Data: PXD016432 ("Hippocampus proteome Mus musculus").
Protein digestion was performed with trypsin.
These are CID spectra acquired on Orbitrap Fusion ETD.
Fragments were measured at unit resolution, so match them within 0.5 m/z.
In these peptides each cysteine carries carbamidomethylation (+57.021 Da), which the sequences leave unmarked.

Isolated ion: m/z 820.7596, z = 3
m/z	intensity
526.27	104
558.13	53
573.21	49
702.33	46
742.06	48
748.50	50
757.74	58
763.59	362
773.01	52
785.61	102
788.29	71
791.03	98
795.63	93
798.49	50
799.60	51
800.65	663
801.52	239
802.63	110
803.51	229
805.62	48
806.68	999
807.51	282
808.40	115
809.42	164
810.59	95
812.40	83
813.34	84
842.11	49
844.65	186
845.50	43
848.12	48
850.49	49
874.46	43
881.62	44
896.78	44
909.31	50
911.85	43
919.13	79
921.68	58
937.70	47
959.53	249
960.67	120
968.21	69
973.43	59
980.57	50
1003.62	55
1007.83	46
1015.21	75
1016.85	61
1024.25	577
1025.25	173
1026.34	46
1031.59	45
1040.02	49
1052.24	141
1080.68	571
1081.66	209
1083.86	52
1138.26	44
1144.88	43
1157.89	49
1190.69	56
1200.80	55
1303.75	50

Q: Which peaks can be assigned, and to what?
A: y6 702.33, y10 1190.69, y11 +I 1303.75, y14++ +LRD 844.65, y16++ +TE 959.53, y17++ +E 1024.25, y18++ +I 1080.68, y19+++ +K 763.59, b12++ 773.01, b4-NH3 526.27

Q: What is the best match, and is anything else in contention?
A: (+43.01)-EKIETELRDICNDVLSLLEK (0.85)

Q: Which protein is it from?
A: 14-3-3 protein zeta/delta (Ywhaz, P63101), residues 84 to 103.

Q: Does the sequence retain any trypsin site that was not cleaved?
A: Yes: after K2 and R8 (2 in all).

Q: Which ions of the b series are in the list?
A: b12.

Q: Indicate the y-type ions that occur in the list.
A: y6, y10, y11, y14, y16, y17, y18 and y19.